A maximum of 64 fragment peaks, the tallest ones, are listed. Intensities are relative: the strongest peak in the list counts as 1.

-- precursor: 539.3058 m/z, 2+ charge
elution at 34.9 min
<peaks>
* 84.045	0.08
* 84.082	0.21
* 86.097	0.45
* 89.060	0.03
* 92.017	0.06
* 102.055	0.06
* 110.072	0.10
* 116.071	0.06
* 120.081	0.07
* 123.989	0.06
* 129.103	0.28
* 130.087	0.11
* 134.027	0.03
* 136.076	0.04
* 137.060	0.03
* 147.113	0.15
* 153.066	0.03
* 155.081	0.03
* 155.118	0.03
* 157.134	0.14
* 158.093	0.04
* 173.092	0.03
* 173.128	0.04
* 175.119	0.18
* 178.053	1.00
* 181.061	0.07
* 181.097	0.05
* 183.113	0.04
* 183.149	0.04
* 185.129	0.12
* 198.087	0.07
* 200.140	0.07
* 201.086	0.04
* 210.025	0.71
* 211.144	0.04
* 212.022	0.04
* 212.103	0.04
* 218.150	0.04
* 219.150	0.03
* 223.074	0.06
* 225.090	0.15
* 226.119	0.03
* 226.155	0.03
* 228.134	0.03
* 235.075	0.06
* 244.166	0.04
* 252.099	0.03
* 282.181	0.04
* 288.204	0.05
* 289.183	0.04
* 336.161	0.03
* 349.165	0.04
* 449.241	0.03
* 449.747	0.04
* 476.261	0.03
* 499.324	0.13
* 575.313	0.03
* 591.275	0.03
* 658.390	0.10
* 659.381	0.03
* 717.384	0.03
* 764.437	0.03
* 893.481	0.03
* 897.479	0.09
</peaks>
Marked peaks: 147.113 y1 +K, 218.150 y2 +A, 289.183 y3 +A, 499.324 y5 +PL, 764.437 y8 +AGH, 893.481 y9 +E, 185.129 b2 +LA, 129.103 y1-H2O, 130.087 y1-NH3, 200.140 y2-H2O, 157.134 a2, 282.181 PLA internal, 84.045 imm E-H2O, 84.082 imm K-NH3, 86.097 imm L/I, 102.055 imm E, 110.072 imm H
Proposed peptide: LAEAGHPLAAK (prob. 99%)
Modified residues: none | Theoretical neutral mass: 1076.5978 Da | Share of listed intensity explained: 35% | Cleavages seen: 6 of 10 | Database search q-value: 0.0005 | Order not shown by the fragments: L1-A2, A4-H6, P7-L8

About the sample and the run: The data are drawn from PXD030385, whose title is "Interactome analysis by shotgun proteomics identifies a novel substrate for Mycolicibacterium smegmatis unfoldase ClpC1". The sample was taken from Mycolicibacterium smegmatis MC2 155. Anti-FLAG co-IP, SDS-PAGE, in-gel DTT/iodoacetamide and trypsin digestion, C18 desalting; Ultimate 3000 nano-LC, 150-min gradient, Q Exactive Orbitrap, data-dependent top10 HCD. Recorded for this sample: strain: MC2155; treatment: anti-FLAG co-immunoprecipitation. Proteins were subjected to digestion with trypsin. Recorded on Q Exactive.